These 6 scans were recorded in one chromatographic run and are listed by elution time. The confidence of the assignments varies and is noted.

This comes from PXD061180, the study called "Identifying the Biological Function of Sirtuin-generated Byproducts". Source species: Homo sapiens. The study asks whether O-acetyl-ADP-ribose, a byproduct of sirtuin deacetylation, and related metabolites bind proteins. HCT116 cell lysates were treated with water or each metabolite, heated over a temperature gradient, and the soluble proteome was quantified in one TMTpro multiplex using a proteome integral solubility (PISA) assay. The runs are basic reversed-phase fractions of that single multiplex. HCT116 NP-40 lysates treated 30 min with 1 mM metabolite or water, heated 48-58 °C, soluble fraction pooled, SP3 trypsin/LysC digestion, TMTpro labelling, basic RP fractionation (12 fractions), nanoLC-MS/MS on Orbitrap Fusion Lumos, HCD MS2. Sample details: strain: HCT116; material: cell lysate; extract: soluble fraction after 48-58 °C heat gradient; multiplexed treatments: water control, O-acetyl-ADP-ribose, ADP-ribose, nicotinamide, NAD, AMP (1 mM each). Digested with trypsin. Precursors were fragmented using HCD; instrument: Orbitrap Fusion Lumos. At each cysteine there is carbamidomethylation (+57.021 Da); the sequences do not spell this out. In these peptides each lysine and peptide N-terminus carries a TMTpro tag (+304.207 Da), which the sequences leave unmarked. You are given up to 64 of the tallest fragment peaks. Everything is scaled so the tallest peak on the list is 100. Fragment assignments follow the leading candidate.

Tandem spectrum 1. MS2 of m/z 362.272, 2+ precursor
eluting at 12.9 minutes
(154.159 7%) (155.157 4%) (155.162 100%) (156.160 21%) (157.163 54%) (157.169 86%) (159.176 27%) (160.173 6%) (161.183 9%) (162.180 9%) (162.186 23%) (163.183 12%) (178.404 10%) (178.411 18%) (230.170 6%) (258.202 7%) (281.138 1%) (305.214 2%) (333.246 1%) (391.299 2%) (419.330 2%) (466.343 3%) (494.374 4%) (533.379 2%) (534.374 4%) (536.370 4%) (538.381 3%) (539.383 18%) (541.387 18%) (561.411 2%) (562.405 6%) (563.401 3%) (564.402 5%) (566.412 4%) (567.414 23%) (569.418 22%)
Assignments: none made
Peptide call: unknown

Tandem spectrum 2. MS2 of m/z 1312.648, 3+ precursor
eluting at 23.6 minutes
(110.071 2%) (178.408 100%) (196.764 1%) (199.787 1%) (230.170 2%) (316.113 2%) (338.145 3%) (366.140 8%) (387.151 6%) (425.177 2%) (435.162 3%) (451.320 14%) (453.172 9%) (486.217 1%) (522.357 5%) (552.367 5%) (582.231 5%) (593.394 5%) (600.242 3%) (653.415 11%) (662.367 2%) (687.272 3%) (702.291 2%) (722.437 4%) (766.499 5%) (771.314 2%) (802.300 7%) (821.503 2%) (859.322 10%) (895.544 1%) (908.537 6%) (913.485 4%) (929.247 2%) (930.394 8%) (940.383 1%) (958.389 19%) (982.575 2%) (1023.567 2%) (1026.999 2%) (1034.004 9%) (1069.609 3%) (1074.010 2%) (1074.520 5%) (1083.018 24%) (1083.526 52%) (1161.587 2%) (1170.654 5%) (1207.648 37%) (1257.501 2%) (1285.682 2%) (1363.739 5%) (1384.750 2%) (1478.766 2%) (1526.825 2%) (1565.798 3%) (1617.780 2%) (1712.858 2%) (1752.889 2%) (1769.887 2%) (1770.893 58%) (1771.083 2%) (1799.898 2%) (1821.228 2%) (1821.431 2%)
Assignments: none made
Peptide call: unassigned

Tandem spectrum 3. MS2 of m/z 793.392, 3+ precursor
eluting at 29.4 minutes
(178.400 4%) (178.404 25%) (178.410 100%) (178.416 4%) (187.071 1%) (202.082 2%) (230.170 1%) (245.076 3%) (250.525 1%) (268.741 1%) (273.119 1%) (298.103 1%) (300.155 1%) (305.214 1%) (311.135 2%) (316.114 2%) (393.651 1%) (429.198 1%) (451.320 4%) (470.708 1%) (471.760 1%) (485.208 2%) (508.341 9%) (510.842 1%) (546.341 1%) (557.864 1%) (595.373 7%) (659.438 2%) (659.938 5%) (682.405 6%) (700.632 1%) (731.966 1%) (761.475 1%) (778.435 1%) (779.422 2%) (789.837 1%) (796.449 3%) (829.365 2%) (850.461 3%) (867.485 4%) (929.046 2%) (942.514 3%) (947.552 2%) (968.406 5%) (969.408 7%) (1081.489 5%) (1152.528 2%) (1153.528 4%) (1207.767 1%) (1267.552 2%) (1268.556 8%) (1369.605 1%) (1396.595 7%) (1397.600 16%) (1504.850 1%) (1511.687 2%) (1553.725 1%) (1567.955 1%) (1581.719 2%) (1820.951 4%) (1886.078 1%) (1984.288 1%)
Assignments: none made
Peptide call: unidentified

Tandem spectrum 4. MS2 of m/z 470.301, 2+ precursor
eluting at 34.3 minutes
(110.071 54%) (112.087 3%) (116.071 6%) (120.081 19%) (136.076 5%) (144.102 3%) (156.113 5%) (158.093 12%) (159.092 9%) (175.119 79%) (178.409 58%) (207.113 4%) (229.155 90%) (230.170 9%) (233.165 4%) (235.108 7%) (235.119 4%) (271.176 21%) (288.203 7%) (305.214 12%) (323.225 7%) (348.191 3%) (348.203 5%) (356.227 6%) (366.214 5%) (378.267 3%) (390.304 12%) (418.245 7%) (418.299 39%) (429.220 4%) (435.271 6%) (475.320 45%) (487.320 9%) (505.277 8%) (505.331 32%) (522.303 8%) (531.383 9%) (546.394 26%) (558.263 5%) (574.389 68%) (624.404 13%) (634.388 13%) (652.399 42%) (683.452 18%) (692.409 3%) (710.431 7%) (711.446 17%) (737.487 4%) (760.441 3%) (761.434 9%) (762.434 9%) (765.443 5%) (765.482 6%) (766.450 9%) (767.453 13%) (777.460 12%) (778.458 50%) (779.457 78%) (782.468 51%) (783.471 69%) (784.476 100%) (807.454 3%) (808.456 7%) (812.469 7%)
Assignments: none made
Peptide call: unassigned

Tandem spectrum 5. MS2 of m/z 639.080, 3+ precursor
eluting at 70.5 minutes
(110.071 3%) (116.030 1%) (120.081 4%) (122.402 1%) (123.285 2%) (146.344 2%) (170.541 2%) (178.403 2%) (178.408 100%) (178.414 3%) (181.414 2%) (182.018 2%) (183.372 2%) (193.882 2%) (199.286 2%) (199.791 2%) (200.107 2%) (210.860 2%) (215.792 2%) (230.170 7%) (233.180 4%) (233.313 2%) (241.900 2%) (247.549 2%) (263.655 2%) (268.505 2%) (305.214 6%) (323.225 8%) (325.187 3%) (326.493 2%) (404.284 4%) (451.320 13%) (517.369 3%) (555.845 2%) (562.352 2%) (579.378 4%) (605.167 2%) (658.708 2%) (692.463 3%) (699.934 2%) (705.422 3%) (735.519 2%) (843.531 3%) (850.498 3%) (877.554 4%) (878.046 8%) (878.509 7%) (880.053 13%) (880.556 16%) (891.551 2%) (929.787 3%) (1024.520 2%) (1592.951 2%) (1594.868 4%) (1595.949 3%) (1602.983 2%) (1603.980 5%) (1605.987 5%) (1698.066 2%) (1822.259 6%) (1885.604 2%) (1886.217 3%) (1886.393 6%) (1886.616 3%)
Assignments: none made
Peptide call: not identified

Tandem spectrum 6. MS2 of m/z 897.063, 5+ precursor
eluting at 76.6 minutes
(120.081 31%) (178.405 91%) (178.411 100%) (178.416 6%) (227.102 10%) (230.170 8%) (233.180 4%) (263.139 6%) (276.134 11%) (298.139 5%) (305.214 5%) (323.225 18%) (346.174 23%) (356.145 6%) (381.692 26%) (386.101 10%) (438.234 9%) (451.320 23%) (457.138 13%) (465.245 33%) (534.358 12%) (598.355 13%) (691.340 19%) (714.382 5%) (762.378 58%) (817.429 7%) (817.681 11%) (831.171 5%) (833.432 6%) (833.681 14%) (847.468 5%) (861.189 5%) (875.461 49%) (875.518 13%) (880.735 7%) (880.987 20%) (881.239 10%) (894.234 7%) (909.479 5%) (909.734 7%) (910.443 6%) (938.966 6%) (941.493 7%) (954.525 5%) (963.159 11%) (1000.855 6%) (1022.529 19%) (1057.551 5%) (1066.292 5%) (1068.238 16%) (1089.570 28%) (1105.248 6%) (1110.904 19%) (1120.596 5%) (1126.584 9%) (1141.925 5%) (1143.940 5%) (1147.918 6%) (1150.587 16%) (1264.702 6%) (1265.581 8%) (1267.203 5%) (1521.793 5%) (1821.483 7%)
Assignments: none made
Peptide call: unknown